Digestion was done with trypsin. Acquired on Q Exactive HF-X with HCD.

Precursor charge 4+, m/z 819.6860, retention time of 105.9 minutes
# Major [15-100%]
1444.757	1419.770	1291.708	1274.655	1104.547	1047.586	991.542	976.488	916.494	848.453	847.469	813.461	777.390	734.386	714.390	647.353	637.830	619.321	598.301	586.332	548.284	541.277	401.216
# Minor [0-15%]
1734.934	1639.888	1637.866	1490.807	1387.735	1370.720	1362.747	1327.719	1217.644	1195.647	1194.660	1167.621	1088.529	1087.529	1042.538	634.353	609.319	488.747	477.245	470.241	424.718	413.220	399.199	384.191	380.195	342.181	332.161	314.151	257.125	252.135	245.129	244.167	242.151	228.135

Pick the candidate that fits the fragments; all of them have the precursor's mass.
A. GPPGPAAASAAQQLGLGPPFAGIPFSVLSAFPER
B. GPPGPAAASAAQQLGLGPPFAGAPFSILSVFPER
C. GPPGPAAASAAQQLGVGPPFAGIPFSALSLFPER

GPPGPAAASAAQQLGLGPPFAGAPFSILSVFPER, listed as B. Matches (b and y ions) = 18 for A, 23 for B and 10 for C.

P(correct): 0.98
Peak identities:
228.135	internal-GLG
242.151	internal-QL
245.129	internal-PF
252.135	b3
257.125	internal-QQ
314.151	internal-PFS-H2O
332.161	internal-PFS
342.181	internal-PPF
384.191	y3-NH3
399.199	internal-AAQQ
401.216	y3
413.220	internal-PPFA
470.241	internal-PPFAG
477.245	b6
541.277	internal-PPFAGA
548.284	b7
619.321	b8
647.353	y5
734.386	y6
777.390	b10
847.469	y7
916.494	y17(2+)
976.488	b12
1047.586	y9
1087.529	b13-NH3
1088.529	b13-NH3 M+1
1104.547	b13
1194.660	y10
1274.655	b15
1291.708	y11
1362.747	y12
1370.720	b16-NH3
1387.735	b16
1419.770	y13
1444.757	b17
1490.807	y14
1637.866	y15
1734.934	y16